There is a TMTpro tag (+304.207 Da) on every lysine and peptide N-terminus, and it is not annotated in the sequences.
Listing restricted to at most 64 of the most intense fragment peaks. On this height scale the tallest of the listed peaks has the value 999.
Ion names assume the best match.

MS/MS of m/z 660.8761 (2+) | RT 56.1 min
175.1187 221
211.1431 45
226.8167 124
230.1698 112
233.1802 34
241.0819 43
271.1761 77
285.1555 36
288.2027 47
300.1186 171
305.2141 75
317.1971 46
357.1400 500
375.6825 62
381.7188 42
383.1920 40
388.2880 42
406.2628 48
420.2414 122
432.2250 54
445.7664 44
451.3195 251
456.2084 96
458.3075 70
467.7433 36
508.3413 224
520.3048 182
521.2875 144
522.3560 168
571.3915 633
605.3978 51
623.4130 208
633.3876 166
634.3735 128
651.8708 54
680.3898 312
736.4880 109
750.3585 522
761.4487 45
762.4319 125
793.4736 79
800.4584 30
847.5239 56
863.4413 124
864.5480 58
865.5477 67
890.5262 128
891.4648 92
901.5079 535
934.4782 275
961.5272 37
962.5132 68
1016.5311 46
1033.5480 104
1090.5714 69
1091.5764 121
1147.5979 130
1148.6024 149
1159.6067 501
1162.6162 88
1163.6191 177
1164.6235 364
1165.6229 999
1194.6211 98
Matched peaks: 175.1187 [y1], 271.1761 [y2-17], 288.2027 [y2], 305.2141 [intact tag], 420.2414 [b1], 458.3075 [y4], 521.2875 [b2], 571.3915 [y5], 651.8708 [prec-18^2], 750.3585 [b4], 800.4584 [y7], 863.4413 [b5], 901.5079 [y8], 934.4782 [b6], 1033.5480 [b7]
First choice: DTNDIAVLR (99%)
Modified residues: only the fixed ones | Elemental formula: C50[13C]7H98N14[15N]2O19 | Calculated mass: 1319.7370 Da | Error: +0.5 ppm | Share of listed intensity explained: 31% | Bonds covered: 7 of 8 | Protein: Trypsin (Bd0629, Q6MQ55) | Order taken from the database: N3-D4

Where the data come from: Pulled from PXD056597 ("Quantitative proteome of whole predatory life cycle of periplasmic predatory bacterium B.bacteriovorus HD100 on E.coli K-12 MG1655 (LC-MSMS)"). Species of origin: Bdellovibrio bacteriovorus HD100. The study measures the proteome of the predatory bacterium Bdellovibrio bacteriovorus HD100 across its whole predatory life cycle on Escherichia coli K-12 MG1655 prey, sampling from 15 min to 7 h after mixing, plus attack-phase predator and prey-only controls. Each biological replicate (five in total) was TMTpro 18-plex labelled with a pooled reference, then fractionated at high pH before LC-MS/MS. The digesting enzyme was trypsin. Which instrument? Orbitrap Fusion Lumos.